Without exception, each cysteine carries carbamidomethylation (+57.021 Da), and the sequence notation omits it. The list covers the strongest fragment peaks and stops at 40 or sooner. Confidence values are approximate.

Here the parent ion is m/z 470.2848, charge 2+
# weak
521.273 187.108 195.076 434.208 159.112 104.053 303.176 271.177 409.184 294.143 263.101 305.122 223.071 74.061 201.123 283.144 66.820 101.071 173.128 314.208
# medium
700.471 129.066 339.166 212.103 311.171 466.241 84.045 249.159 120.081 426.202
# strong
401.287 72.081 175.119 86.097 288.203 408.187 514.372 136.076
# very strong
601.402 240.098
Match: [Gln->pyro-Glu]-QQVSLLIR - near certain, 99%
Calculated monoisotopic mass: 938.5549 Da
Intensity explained: 82%
Bond coverage: 6 of 7
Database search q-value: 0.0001
Taxon: Psylliodes chrysocephalus
Neutral mass: 938.555 Da
Identified fragments: {"72.081": "imm. V", "84.045": "a1", "86.097": "imm. L/I", "101.071": "imm. Q", "159.112": "internal-VS-CO", "173.128": "internal-SL-CO", "175.119": "y1", "187.108": "internal-VS", "201.123": "internal-SL", "212.103": "a2", "223.071": "b2-NH3", "240.098": "b2", "271.177": "y2-NH3", "288.203": "y2", "311.171": "a3", "314.208": "internal-SLL", "339.166": "b3", "401.287": "y3", "408.187": "b4-H2O", "426.202": "b4", "514.372": "y4", "521.273": "b5-H2O", "601.402": "y5", "700.471": "y6"}

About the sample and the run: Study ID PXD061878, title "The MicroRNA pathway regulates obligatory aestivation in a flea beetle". The biological source of the sample is Psylliodes chrysocephalus. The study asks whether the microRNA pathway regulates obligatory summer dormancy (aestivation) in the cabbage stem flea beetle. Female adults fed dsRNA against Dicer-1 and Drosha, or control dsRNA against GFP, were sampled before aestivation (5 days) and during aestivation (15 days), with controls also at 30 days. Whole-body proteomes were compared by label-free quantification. Protein digestion was performed with trypsin. Acquired on Q Exactive with HCD.